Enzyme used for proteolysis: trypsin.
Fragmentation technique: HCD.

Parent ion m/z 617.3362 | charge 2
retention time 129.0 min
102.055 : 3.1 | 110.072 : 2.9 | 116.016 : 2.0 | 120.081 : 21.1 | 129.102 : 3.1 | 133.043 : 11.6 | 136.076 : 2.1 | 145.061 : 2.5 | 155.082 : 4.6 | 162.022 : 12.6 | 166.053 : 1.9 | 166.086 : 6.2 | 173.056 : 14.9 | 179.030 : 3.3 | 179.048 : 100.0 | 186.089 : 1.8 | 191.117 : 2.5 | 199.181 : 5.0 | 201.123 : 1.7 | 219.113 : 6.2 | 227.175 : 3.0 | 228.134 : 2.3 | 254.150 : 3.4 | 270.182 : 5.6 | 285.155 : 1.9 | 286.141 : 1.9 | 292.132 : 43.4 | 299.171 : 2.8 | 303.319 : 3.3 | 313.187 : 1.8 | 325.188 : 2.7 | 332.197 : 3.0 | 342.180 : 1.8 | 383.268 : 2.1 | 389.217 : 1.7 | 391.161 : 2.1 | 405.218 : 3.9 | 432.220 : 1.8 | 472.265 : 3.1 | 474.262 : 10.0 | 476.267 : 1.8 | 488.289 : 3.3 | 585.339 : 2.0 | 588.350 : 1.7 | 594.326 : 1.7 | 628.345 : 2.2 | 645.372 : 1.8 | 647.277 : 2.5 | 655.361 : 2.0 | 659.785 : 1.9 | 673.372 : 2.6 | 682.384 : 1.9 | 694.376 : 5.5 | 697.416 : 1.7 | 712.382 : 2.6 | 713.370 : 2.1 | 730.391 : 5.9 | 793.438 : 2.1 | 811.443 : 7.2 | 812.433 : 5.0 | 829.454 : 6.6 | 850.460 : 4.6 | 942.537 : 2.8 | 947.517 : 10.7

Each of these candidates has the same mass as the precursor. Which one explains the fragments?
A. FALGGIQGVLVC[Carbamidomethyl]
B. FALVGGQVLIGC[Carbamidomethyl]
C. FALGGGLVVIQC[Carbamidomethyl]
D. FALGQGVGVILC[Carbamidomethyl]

The answer is D.

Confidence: 0.99
Assignments:
m/z 179.048: y1
m/z 292.132: y2
m/z 120.081: Imm-F
m/z 133.043: Imm-C(cam)
m/z 811.443: b9-H2O
m/z 829.454: b9
m/z 219.113: b2
m/z 730.391: b8
m/z 270.182: internal GVI
m/z 199.181: internal IL-CO
m/z 812.433: b9-NH3
m/z 405.218: y3
m/z 227.175: internal IL
m/z 332.197: b3
m/z 299.171: internal LGQ
m/z 942.537: b10
m/z 712.382: b8-H2O
m/z 673.372: b7
m/z 191.117: a2
m/z 383.268: internal GVIL
m/z 713.370: b8-NH3
m/z 655.361: b7-H2O
m/z 285.155: internal QGV
m/z 645.372: a7
m/z 313.187: internal GVGV
m/z 186.089: internal GQ
m/z 342.180: internal GQGV
m/z 389.217: b4